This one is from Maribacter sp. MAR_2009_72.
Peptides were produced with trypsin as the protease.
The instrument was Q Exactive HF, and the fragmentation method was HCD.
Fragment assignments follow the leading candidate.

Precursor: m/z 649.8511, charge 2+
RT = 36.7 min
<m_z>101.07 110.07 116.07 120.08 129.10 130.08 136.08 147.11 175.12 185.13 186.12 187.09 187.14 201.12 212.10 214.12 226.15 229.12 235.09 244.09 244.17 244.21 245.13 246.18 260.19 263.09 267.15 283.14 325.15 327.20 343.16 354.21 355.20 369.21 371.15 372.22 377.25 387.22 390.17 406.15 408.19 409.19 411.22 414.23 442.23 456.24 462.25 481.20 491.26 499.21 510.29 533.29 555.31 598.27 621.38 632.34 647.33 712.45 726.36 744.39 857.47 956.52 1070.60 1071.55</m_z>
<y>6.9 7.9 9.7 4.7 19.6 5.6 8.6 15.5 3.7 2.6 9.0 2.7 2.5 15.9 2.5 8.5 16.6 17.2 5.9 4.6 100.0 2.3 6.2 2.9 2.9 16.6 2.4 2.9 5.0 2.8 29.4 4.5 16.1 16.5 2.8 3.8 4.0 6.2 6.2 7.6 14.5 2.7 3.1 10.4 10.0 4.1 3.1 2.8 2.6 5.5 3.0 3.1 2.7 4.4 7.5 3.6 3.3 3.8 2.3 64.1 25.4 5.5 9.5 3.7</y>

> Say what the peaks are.
- y(1) +K, 147.11
- y(2) +V, 246.18
- y(4) +SE, 462.25
- y(5) +A, 533.29
- y(6) +N, 647.33
- y(7) +P, 744.39
- y(8) +L, 857.47
- y(10) +NV, 1070.60
- b(2) +VE, 229.12
- b(3) +N, 343.16
- b(4) +V, 442.23
- b(5) +L, 555.31
- y(1)-H2O, 129.10
- y(1)-NH3, 130.08
- b(3)-H2O, 325.15
- a(2), 201.12
- a(4), 414.23
- int. PNA, 283.14
- int. NVL, 327.20

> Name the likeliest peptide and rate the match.
VENVLPNASEVK
Conf.: 0.99

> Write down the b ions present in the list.
b2, b3, b4 and b5.

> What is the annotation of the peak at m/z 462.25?
Identity of m/z 462.25: y(4) - the last 4 residues (SEVK), charge 1+.

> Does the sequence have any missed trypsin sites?
No missed sites.

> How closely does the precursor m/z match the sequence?
The calculated m/z is 649.8512, so the error is -0.1 ppm.